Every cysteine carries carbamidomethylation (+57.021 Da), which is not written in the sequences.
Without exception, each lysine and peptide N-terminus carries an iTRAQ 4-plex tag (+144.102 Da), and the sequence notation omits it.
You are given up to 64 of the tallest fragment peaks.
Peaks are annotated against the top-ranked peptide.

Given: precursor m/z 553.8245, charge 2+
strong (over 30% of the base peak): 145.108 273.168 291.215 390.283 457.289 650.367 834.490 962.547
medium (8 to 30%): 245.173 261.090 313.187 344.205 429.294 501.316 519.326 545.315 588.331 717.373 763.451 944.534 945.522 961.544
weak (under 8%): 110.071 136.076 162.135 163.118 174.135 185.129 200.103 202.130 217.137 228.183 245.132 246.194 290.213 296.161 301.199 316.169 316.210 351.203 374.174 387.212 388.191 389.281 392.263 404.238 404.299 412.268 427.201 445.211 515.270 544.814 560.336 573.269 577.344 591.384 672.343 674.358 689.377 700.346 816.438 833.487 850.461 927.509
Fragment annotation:
291.22: y1 +K
390.28: y2 +V
519.33: y3 +E
650.37: y4 +M
763.45: y5 +L
834.49: y6 +A
273.17: b1 +Q
344.21: b2 +A
457.29: b3 +L
588.33: b4 +M
717.37: b5 +E
816.44: b6 +V
501.32: y3-H2O
700.35: b5-NH3
245.17: a1
316.21: a2
429.29: a3
560.34: a4
689.38: a5
545.32: precursor-NH3 2+
185.13: int AL
217.14: int LM-CO
245.13: int LM
261.09: int ME
316.17: int ALM
374.17: int LME
445.21: int ALME
145.11: tag ion
Putative peptide: QALMEVK (0.99)
Elemental formula: C43[13C]6H87N11[15N]2O13S
Theoretical neutral mass: 1105.6409 Da
Species: Mus musculus
Measured neutral mass: 1105.634 Da

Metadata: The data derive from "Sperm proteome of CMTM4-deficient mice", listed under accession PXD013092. This sample is of Mus musculus origin. Recorded for this sample: material: sperm; itraq mix: Cmtm4 knockout and wild type. Digestion protease: trypsin. MS used: Q Exactive.